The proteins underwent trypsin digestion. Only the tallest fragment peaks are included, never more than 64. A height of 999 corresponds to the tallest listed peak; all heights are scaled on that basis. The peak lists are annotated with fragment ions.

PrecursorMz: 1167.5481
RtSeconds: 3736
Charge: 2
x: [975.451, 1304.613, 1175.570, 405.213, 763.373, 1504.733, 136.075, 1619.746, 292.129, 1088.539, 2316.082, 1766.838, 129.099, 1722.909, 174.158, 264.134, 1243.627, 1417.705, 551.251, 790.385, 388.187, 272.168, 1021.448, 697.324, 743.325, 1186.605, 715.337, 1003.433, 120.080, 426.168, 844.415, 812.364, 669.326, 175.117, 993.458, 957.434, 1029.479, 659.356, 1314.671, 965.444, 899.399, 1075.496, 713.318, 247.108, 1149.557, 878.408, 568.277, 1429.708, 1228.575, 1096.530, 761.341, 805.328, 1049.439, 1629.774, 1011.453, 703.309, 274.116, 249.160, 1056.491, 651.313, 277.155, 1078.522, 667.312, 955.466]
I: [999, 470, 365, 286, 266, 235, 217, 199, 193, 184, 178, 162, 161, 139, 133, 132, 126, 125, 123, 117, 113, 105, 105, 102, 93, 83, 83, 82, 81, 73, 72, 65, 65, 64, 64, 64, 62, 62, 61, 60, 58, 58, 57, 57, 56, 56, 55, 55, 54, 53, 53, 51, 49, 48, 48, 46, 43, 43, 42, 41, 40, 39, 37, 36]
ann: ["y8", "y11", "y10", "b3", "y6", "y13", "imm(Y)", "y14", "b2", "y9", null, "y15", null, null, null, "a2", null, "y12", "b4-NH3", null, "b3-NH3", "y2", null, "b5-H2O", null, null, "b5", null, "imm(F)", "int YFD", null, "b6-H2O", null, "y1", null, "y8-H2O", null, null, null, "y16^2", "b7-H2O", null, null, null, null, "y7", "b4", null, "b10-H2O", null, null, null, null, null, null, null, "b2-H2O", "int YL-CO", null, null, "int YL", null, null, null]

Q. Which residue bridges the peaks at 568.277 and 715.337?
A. gap=147.060; residue=phenylalanine (F); residue mass=147.068

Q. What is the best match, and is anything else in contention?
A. QYLYFDSIESLPDSEQFPR
Est. probability: 0.99

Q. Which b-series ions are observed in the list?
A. b2, b3, b4 and b5.

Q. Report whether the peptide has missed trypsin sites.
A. Missed cleavages: none.

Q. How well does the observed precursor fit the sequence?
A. The calculated m/z equals 1167.5499; accordingly, the error equals -1.5 ppm.